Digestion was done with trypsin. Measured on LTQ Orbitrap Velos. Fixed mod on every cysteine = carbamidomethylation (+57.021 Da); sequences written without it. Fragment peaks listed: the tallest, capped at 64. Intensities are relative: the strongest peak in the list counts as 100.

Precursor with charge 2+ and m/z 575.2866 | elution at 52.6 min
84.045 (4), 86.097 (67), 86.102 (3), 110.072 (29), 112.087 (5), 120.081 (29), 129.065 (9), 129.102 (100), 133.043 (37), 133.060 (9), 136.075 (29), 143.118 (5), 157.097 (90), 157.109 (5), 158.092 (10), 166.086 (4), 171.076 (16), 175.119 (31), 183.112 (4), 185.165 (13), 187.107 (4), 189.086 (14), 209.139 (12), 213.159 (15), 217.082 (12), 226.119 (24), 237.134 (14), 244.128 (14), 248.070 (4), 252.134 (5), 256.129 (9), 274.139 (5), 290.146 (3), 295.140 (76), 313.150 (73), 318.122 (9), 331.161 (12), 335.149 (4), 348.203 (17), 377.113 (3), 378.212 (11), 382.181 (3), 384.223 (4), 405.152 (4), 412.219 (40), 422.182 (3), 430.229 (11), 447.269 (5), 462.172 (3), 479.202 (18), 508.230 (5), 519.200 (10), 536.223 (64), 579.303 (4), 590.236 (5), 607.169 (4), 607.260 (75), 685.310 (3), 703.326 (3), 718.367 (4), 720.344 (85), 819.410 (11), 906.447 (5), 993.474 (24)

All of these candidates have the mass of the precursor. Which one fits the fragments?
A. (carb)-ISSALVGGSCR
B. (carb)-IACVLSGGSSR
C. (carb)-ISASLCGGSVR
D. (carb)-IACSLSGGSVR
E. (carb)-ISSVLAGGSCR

Option: E; peptide: (carb)-ISSVLAGGSCR. Matched fragment ions of the b and y series: 11 for A, 3 for B, 5 for C, 3 for D and 14 for E.

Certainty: good
Peak assignments: L/I immonium = 86.097, R-NH3 immonium = 112.087, int AG = 129.065, a1 = 129.102, C(cam) immonium = 133.043, b1 = 157.097, y1-H2O = 157.109, y1-NH3 = 158.092, y1 = 175.119, int VL-CO = 185.165, int SV = 187.107, int VL = 213.159, b2-H2O = 226.119, b2 = 244.128, int SC = 248.070, int SSV-H2O = 256.129, int SSV = 274.139, b3-H2O = 313.150, y2-NH3 = 318.122, b3 = 331.161, y2 = 335.149, y3-NH3 = 405.152, b4-H2O = 412.219, y3 = 422.182, b4 = 430.229, y4-NH3 = 462.172, y4 = 479.202, y5-NH3 = 519.200, y5 = 536.223, y6-NH3 = 590.236, y6 = 607.260, y7 = 720.344, y8 = 819.410, y9 = 906.447, y10 = 993.474